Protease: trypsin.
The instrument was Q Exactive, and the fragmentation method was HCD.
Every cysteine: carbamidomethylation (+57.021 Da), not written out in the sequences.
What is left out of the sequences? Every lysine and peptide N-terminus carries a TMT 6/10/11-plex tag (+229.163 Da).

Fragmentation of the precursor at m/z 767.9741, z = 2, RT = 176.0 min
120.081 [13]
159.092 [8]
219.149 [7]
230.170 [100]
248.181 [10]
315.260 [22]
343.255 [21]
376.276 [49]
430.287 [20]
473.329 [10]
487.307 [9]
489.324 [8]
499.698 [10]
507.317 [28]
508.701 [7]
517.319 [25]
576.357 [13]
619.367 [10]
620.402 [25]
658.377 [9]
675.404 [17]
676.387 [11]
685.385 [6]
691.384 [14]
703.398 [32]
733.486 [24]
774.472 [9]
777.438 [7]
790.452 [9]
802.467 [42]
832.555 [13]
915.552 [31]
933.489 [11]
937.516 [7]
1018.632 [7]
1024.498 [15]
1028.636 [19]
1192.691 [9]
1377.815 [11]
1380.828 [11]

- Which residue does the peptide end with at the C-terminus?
  Lysine, symbol K.

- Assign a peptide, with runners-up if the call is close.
  LSSWVLLMK
Reliability: confident
Other possibilities: nothing close

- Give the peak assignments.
  230.170 is intact tag, 376.276 is y1, 802.467 is b5, 703.398 is b4, 915.552 is b6, 507.317 is y2, 620.402 is y3, 517.319 is b3, 733.486 is y4, 315.260 is a1, 343.255 is b1, 430.287 is b2, 1028.636 is b7, 675.404 is a4, 832.555 is y5, 1192.691 is y8, 774.472 is a5, 489.324 is a3, 159.092 is imm W, 1018.632 is y6, 685.385 is b4-H2O

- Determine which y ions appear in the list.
  y1, y2, y3, y4, y5, y6 and y8.